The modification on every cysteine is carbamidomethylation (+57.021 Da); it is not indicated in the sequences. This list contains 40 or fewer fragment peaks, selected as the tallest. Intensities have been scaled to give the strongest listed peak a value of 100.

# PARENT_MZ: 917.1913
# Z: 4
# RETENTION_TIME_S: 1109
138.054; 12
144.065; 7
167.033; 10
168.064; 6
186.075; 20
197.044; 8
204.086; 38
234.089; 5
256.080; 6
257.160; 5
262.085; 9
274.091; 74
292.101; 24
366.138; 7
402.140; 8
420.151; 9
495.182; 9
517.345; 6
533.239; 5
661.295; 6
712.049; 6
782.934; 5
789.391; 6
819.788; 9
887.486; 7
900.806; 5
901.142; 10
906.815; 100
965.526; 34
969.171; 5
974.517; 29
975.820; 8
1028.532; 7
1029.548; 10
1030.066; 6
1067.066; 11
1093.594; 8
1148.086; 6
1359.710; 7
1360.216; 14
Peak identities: no ion series assigned
Rank 1: unassigned

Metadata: Digestion protease: chymotrypsin. For these measurements the instrument was Q Exactive and fragmentation was done by HCD.